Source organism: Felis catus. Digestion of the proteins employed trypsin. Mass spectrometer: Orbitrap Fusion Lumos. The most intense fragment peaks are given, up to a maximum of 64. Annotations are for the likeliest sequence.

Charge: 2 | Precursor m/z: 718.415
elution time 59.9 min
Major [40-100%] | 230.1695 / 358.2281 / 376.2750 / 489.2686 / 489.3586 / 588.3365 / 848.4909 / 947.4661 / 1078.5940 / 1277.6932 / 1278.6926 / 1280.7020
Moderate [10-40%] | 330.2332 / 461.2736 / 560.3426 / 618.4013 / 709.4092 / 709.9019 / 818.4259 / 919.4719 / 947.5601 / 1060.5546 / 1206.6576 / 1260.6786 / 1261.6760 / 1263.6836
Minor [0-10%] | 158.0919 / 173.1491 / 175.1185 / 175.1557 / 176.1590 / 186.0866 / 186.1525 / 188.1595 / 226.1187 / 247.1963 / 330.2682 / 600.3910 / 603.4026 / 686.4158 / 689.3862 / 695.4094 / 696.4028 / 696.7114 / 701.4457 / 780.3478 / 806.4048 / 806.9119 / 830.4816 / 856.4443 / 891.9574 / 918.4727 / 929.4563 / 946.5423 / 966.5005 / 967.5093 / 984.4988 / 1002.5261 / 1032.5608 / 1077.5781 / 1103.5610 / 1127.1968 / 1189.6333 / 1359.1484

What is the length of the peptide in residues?
8 residues in total.

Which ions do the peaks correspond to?
230.1695 cleaved tag
330.2332 a1
358.2281 b1
376.2750 y1
461.2736 a2
489.2686 b2
489.3586 y2
560.3426 a3
588.3365 b3
600.3910 y3-H2O
618.4013 y3
709.4092 precursor-H2O++
709.9019 precursor-NH3++
818.4259 b5
830.4816 y5-H2O
848.4909 y5
919.4719 a6
929.4563 b6-H2O
947.4661 b6
947.5601 y6
1032.5608 a7
1060.5546 b7
1078.5940 y7

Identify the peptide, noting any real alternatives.
[TMT6plex]-QMVETELK[TMT6plex]
Reliability: 99%
Lower-ranked matches: n/a

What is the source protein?
14-3-3 domain-containing protein (YWHAE, A0ABI8AMS9), residues 87 to 94.

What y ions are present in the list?
y1, y2, y3, y5, y6 and y7.

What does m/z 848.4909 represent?
m/z 848.4909 is due to y5, that is, the last 5 residues (ETELK), charge 1+.

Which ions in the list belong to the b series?
b1, b2, b3, b5, b6 and b7.